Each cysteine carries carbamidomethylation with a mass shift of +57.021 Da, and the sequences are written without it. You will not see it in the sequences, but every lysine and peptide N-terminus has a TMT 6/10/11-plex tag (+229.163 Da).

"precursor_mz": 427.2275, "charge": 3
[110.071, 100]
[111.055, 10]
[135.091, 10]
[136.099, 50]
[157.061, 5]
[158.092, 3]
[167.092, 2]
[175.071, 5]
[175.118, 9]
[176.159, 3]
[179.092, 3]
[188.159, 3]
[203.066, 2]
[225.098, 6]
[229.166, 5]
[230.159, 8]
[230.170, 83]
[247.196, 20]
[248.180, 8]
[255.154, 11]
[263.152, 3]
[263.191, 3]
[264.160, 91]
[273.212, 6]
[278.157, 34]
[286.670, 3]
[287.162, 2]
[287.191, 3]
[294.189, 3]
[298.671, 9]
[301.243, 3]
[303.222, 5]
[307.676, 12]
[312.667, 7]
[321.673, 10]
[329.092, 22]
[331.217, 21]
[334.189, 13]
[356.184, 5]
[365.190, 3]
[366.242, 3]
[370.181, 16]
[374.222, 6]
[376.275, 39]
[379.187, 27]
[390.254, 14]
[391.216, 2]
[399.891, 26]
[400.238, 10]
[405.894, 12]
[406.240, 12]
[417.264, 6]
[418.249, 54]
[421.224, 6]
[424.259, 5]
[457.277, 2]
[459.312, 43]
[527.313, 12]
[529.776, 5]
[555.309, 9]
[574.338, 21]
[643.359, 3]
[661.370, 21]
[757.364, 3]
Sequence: TSHSDM[Oxidation]K
Chance of being right: 99%
PTMs: oxidation on M6
Precursor mass error: -2.9 ppm
Share of listed intensity explained: 57%
Cleavages seen: 6 of 6
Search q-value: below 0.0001
Protein: Transcriptional repressor p66 alpha (Gatad2a, Q8CHY6)
Position in protein: 83-89
Neutral mass: 1278.661 Da
Peak labels:
* 110.07 = Imm-H
* 230.17 = tag ion
* 278.16 = b3^2+
* 303.22 = a1
* 312.67 = b4-18^2+
* 321.67 = b4^2+
* 331.22 = b1
* 370.18 = b5-18^2+
* 376.28 = y1
* 379.19 = b5^2+
* 390.25 = a2
* 400.24 = b2-18
* 405.89 = precursor-64^3+
* 418.25 = b2
* 421.22 = precursor-18^3+
* 459.31 = y2-64
* 527.31 = a3
* 555.31 = b3
* 574.34 = y3-64
* 661.37 = y4-64
* 757.36 = b5

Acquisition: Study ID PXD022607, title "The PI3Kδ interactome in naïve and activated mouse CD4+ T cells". Source organism: Mus musculus. Sample details: material: CD4+ T cell blasts; extract: streptavidin affinity purification; mixed: p110δ-AviTag vs control pull-down, unstimulated vs TCR-stimulated. The sample was digested using trypsin. How were the spectra acquired? On Q Exactive Plus, using HCD.